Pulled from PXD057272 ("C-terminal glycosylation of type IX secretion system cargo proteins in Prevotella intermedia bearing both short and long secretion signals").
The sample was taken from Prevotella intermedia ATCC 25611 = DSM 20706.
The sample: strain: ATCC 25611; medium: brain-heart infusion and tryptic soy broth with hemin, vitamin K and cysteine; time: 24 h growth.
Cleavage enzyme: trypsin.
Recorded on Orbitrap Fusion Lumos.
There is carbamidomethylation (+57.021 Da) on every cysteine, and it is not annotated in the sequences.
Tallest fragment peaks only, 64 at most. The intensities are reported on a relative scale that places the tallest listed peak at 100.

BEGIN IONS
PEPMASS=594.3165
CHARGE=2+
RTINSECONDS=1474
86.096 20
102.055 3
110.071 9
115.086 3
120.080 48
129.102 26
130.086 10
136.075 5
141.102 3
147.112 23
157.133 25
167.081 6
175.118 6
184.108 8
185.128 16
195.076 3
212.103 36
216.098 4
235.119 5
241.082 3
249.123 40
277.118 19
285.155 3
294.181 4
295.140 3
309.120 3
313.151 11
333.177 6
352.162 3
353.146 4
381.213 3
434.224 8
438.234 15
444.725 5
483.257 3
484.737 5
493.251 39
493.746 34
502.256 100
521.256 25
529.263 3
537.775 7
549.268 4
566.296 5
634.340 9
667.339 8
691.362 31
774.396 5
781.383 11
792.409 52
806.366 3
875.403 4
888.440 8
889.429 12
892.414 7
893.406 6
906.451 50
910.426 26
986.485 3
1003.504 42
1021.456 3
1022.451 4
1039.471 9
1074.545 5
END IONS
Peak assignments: [(147.112, "y1 +K"), (333.177, "y3 +GE"), (434.224, "y4 +T"), (521.256, "y5 +S"), (634.340, "y6 +L"), (691.362, "y7 +G"), (792.409, "y8 +T"), (906.451, "y9 +N"), (1003.504, "y10 +P"), (502.256, "y10^2"), (1074.545, "y11 +A"), (537.775, "y11^2"), (185.128, "b2 +IA"), (129.102, "y1-18"), (130.086, "y1-17"), (774.396, "y8-18"), (888.440, "y9-18"), (889.429, "y9-17"), (444.725, "y9-18^2"), (986.485, "y10-17"), (493.251, "y10-18^2"), (493.746, "y10-17^2"), (529.263, "y11-17^2"), (157.133, "a2"), (184.108, "internal PN-28"), (212.103, "internal PN"), (216.098, "internal NT"), (295.140, "internal PNT-18"), (313.151, "internal PNT"), (483.257, "internal PNTGL"), (86.096, "immonium L/I"), (102.055, "immonium E")]
First choice: IAPNTGLSTGEK
Confidence: high
Modified residues: none
Precursor error: -0.8 ppm
Share of listed intensity explained: 69%
Backbone bonds with an ion: 10 of 11
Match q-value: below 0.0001
From protein: DNA repair protein RadA (radA, A0A0T7ANK4)
Protein positions: 38-49
Likely interfering peptide: FEENTQGSFK (2+, m/z 593.77): b2 277.118, y2 294.181, y3 381.213, y4 438.234, y5 566.296, y6 667.339, y7 781.383, y8 910.426, y9 1039.471